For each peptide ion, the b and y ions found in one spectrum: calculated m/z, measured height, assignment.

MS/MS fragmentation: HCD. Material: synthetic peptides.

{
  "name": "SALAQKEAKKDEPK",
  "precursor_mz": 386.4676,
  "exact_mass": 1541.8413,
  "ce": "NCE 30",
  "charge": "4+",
  "ms2": {"147.113": [31, "y1"],"159.076": [34, "b2"],"187.108": [2, "y3(2+)"],"244.166": [88, "y2"],"272.160": [4, "b3"],"308.669": [3, "y5(2+)"],"343.198": [3, "b4"],"372.716": [4, "y6(2+)"],"408.235": [12, "y7(2+)"],"424.570": [33, "y11(3+)"],"462.265": [52, "y12(3+)"],"472.756": [8, "y8(2+)"],"485.944": [13, "y13(3+)"],"488.235": [13, "y4"],"536.803": [32, "y9(2+)"],"600.833": [17, "y10(2+)"],"616.330": [19, "y5"],"636.351": [100, "y11(2+)"],"692.893": [4, "y12(2+)"],"728.412": [3, "y13(2+)"],"744.425": [5, "y6"],"815.462": [9, "y7"],"944.505": [12, "y8"],"1072.600": [5, "y9"]}
}

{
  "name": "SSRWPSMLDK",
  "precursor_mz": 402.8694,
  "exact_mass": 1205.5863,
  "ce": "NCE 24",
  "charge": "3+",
  "ms2": {"147.113": [42, "y1"],"175.071": [14, "b2"],"188.116": [2, "y3(2+)"],"253.636": [5, "y4(2+)"],"259.130": [25, "b4(2+)"],"262.140": [60, "y2"],"307.656": [35, "b5(2+)"],"331.172": [47, "b3"],"345.678": [41, "y6(2+)"],"351.172": [24, "b6(2+)"],"375.224": [74, "y3"],"473.234": [3, "b8(2+)"],"506.264": [86, "y4"],"516.768": [57, "y8(2+)"],"517.252": [86, "b4"],"560.284": [86, "y9(2+)"],"593.296": [100, "y5"],"614.305": [4, "b5"],"690.349": [35, "y6"],"701.337": [34, "b6"],"832.377": [7, "b7"]}
}

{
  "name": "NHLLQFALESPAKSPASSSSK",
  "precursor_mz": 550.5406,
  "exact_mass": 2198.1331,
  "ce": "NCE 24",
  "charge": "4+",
  "ms2": {"147.113": [7, "y1"],"252.109": [7, "b2"],"303.672": [11, "b5(2+)"],"332.169": [7, "y7(2+)"],"349.521": [4, "y11(3+)"],"365.193": [7, "b3"],"377.206": [15, "b6(2+)"],"412.724": [30, "b7(2+)"],"459.240": [4, "y14(3+)"],"469.266": [7, "b8(2+)"],"478.277": [19, "b4"],"495.241": [7, "y5"],"523.777": [52, "y11(2+)"],"533.788": [7, "b9(2+)"],"567.293": [63, "y12(2+)"],"606.336": [41, "b5"],"631.815": [67, "y13(2+)"],"663.331": [7, "y7"],"688.357": [100, "y14(2+)"],"723.875": [44, "y15(2+)"],"725.396": [4, "b13(2+)"],"750.363": [11, "y8"],"753.404": [33, "b6"],"797.410": [33, "y16(2+)"],"824.441": [33, "b7"],"937.525": [7, "b8"]}
}

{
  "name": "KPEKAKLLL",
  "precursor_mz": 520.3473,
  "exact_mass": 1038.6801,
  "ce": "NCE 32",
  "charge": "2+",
  "ms2": {"132.102": [8, "y1"],"226.155": [21, "b2"],"245.186": [42, "y2"],"341.716": [7, "b6(2+)"],"355.198": [22, "b3"],"358.270": [2, "y3"],"398.258": [29, "b7(2+)"],"407.773": [1, "y7(2+)"],"454.800": [100, "b8(2+)"],"456.300": [65, "y8(2+)"],"483.293": [5, "b4"],"486.365": [10, "y4"],"554.330": [25, "b5"],"557.402": [11, "y5"],"682.425": [19, "b6"],"685.497": [16, "y6"],"795.509": [32, "b7"],"814.540": [16, "y7"],"908.593": [4, "b8"],"911.592": [53, "y8"]}
}

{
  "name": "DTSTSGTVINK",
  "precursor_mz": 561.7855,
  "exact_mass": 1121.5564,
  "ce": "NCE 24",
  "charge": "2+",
  "ms2": {"147.113": [9, "y1"],"217.082": [71, "b2"],"261.156": [38, "y2"],"304.114": [7, "b3"],"359.708": [1, "y7(2+)"],"374.240": [25, "y3"],"405.162": [6, "b4"],"410.232": [4, "y8(2+)"],"453.748": [18, "y9(2+)"],"473.308": [12, "y4"],"492.194": [5, "b5"],"549.215": [2, "b6"],"574.356": [10, "y5"],"631.377": [64, "y6"],"650.263": [3, "b7"],"718.409": [95, "y7"],"749.331": [4, "b8"],"819.457": [56, "y8"],"862.415": [4, "b9"],"906.489": [100, "y9"],"976.458": [2, "b10"]}
}

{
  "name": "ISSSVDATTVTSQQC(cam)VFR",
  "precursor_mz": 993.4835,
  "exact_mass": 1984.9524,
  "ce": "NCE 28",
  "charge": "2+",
  "ms2": {"175.119": [9, "y1"],"201.123": [5, "b2"],"322.187": [14, "y2"],"375.187": [3, "b4"],"421.256": [5, "y3"],"474.256": [6, "b5"],"581.286": [15, "y4"],"589.283": [8, "b6"],"660.320": [6, "b7"],"709.345": [14, "y5"],"761.368": [4, "b8"],"837.404": [13, "y6"],"862.415": [2, "b9"],"924.436": [35, "y7"],"961.484": [5, "b10"],"1025.483": [100, "y8"],"1062.531": [1, "b11"],"1124.552": [39, "y9"],"1149.563": [1, "b12"],"1225.599": [45, "y10"],"1326.647": [37, "y11"],"1397.684": [17, "y12"],"1512.711": [24, "y13"],"1611.780": [1, "y14"]}
}